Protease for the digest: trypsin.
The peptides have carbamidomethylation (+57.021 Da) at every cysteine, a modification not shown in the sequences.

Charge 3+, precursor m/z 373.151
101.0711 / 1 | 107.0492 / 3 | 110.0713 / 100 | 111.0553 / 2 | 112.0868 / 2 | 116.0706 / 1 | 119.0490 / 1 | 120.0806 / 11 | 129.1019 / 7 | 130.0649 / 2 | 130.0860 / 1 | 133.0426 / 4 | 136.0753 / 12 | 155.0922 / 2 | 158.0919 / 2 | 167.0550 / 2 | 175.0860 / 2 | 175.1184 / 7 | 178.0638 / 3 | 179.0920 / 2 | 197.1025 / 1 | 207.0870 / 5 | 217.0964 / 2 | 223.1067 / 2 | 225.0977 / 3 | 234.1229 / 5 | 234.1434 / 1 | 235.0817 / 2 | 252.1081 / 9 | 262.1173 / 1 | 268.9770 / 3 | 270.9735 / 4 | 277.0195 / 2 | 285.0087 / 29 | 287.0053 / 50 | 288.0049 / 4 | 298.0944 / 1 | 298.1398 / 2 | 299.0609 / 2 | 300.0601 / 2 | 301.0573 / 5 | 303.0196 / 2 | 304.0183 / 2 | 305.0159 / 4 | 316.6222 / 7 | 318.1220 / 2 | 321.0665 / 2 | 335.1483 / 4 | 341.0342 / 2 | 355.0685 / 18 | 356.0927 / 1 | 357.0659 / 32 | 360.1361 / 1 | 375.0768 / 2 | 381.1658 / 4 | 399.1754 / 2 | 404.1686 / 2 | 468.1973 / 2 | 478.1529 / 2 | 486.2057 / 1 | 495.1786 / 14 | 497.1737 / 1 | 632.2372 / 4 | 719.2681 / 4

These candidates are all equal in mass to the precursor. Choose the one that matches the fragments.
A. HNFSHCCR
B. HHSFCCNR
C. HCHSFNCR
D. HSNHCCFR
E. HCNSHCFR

Choose A, HNFSHCCR. b and y ions that find a matching peak: 10 for A, 2 for B, 4 for C, 2 for D and 2 for E.

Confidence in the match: 0.99
Labelled peaks: y(1) +R 175.1184 | y(2) +C 335.1483 | y(3) +C 495.1786 | y(4) +H 632.2372 | y(4) 2+ 316.6222 | y(5) +S 719.2681 | y(5) 2+ 360.1361 | b(2) +HN 252.1081 | b(3) +F 399.1754 | b(4) +S 486.2057 | y(1)-NH3 158.0919 | y(2)-NH3 318.1220 | y(3)-NH3 478.1529 | b(2)-NH3 235.0817 | b(3)-H2O 381.1658 | b(4)-H2O 468.1973 | internal SH-CO 197.1025 | internal SH-H2O 207.0870 | internal SH 225.0977 | internal NF-CO 234.1229 | internal NF 262.1173 | internal HC 298.0944 | internal CC 321.0665 | imm(H) 110.0713 | imm(R-NH3) 112.0868 | imm(F) 120.0806 | imm(C(cam)) 133.0426